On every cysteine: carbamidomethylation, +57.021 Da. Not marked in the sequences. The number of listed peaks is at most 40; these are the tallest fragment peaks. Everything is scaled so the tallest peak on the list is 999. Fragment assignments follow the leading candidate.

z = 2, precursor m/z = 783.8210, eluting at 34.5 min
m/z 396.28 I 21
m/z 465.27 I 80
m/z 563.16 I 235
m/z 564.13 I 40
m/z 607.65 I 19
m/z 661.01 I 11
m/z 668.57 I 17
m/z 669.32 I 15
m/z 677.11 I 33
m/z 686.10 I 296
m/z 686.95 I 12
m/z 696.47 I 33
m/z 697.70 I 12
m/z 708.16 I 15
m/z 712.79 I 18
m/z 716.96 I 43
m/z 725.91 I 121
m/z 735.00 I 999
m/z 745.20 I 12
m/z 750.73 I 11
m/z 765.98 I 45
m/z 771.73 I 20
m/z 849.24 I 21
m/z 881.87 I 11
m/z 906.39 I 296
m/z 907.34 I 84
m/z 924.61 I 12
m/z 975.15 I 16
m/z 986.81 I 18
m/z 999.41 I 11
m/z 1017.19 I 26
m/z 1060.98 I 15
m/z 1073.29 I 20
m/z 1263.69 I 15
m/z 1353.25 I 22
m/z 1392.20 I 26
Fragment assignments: 906.39 (y8), 1353.25 (y11 +S[Phospho]LS[Phospho]), 677.11 (y11^2), 396.28 (b4-H3PO4), 563.16 (b5-H3PO4), 735.00 (precursor-H3PO4^2), 564.13 (b5-H3PO4+i), 907.34 (y8+i)
Suggested sequence: RGS[Phospho]LS[Phospho]PPSSAYER
ID confidence: 99%
PTMs: phosphorylation on S3 and phosphorylation on S5 | Theoretical neutral mass: 1565.6277 Da | Precursor mass error: -0.1 ppm | Bonds covered: 2 of 12 | Organism: Mus musculus | Measured neutral mass: 1565.627 Da

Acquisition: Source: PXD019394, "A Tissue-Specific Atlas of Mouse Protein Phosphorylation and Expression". Organism of origin: Mus musculus. Conditions of this sample: run type: fraction series; material: testis; extract: phosphopeptides, SCX-IMAC enrichment; fraction: 6. The protease used was trypsin. Tandem mass spectra were obtained on LTQ Orbitrap by means of CID fragmentation. MS2 resolution: low (0.5 m/z tolerance).